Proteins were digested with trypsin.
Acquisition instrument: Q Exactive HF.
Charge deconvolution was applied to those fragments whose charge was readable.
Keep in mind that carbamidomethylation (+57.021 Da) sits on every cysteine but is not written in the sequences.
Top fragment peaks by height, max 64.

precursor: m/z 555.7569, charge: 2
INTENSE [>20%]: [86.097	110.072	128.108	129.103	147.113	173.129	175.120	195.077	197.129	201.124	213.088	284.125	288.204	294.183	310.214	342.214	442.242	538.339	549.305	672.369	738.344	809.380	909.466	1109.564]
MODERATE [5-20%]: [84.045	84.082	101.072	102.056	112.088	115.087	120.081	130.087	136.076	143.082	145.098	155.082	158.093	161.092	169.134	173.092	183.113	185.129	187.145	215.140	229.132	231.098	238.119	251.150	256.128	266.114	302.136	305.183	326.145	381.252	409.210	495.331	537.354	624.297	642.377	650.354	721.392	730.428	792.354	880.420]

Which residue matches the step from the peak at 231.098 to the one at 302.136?
gap=71.038; residue=alanine (A); residue mass=71.037

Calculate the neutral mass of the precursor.
1109.499 Da, i.e. (m/z − 1.00728) × 2.

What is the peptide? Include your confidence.
[Acetyl]-STAANSQDFK (0.99)

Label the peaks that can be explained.
147.113,y1
294.183,y2
409.210,y3
624.297,y5
738.344,y6
809.380,y7
880.420,y8
231.098,b2
302.136,b3
129.103,y1-H2O
130.087,y1-NH3
792.354,y7-NH3
213.088,b2-H2O
284.125,b3-H2O
102.056,a1
84.045,imm. Q-NH3
84.082,imm. K-NH3
101.072,imm. Q
120.081,imm. F